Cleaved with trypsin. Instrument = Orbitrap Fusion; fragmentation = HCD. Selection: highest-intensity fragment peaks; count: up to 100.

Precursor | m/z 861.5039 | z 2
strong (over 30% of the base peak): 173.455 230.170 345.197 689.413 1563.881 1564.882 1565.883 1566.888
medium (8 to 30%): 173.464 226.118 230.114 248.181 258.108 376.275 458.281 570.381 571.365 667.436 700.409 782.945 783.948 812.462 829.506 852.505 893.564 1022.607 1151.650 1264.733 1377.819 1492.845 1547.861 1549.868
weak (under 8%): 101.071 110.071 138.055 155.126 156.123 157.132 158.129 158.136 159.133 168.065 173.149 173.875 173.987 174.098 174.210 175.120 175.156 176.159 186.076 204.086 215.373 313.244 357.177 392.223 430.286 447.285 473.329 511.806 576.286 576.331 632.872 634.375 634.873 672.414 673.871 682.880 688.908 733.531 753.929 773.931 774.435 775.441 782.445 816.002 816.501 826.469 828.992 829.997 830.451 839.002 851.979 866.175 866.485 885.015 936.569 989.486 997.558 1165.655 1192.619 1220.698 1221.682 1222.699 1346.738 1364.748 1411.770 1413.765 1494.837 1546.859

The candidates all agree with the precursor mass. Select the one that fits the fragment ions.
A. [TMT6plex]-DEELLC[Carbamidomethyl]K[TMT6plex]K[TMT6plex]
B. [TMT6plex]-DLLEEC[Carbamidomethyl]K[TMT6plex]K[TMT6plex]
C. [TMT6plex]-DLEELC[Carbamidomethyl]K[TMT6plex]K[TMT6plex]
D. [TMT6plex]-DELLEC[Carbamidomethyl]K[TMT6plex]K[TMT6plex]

It is B, [TMT6plex]-DLLEEC[Carbamidomethyl]K[TMT6plex]K[TMT6plex]. Series b and y, matched ions: 9 for A, 18 for B, 12 for C and 12 for D.

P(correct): 99%
Ion assignments:
- 376.275: y1+ +K[TMT6plex]
- 733.531: y2+ +K[TMT6plex]
- 893.564: y3+ +C[Carbamidomethyl]
- 1022.607: y4+ +E
- 511.806: y4++
- 1151.650: y5+ +E
- 576.331: y5++
- 1264.733: y6+ +L
- 632.872: y6++
- 1377.819: y7+ +L
- 689.413: y7++
- 345.197: b1+ +[TMT6plex]-D
- 458.281: b2+ +L
- 571.365: b3+ +L
- 700.409: b4+ +E
- 989.486: b6+ +EC[Carbamidomethyl]
- 1346.738: b7+ +K[TMT6plex]
- 673.871: b7++
- 430.286: a2+
- 672.414: a4+
- 852.505: prec-H2O++
- 230.170: intact tag